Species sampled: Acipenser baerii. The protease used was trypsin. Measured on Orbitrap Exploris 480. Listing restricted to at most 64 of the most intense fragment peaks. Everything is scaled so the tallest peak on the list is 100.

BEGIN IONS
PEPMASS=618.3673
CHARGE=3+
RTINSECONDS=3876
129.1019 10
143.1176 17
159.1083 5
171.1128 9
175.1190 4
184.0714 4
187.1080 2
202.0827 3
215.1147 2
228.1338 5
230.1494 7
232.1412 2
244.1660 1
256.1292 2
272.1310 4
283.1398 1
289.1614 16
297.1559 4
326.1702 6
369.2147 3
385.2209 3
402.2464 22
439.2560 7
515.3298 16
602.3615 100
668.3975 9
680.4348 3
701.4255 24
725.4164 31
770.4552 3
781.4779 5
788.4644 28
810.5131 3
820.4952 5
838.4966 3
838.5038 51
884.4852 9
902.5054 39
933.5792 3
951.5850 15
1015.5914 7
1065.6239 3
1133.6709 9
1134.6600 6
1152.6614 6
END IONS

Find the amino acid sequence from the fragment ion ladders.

A neutral mass of 1852.080 Da follows from the precursor at m/z 618.3673 with charge 3+.

For the y series, read from the C-terminus and start from water plus a proton (19.018):
y1 175.1190: +156.1012 = R
y2 232.1412: +57.0222 = G
y3 289.1614: +57.0202 = G
y4 402.2464: +113.0850 = L/I
y5 515.3298: +113.0834 = L/I
y6 602.3615: +87.0317 = S
y7 701.4255: +99.0640 = V
y8 788.4644: +87.0389 = S
y9 902.5054: +114.0410 = N
y10 1015.5914: +113.0860 = L/I
Between the last y ion and the whole peptide (MH+): 837.50 = a stretch that the mass alone does not identify

The b-ion series, read from the N-terminus, with a start of 1.007 (one proton):
b2 171.1128: +170.1055 = possibly A + V, or G + L/I
b? 725.4164: +554.3036 = a stretch that the mass alone does not identify
b? 838.5038: +113.0874 = L/I
b? 951.5850: +113.0812 = L/I
b? 1065.6239: +114.0389 = N
b? 1152.6614: +87.0375 = S

Partial sequence: [170.1055][554.3036]LLNSVSLLGGR. I and L are not distinguished.

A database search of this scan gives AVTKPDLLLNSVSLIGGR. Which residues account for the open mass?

- AV: calculated 170.106, observed 170.1055
- TKPDL: calculated 554.306, observed 554.3036
The whole peptide comes to 1852.078 Da, against 1852.080 measured.

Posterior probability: 99%
Peak annotations:
143.1176,a_2
171.1128,b_2
175.1190,y_1
184.0714,internal-NS-H2O
187.1080,internal-SV
202.0827,internal-NS
215.1147,y_2-NH3
228.1338,internal-LN
230.1494,internal-TK
232.1412,y_2
244.1660,a_3
289.1614,y_3
326.1702,internal-PDL
385.2209,y_4-NH3
402.2464,y_4
439.2560,internal-PDLL
515.3298,y_5
602.3615,y_6
701.4255,y_7
725.4164,b_7
770.4552,y_8-H2O
788.4644,y_8
810.5131,a_8
820.4952,b_8-H2O
838.5038,b_8
902.5054,y_9
933.5792,b_9-H2O
951.5850,b_9
1015.5914,y_10
1065.6239,b_10
1134.6600,b_11-H2O
1152.6614,b_11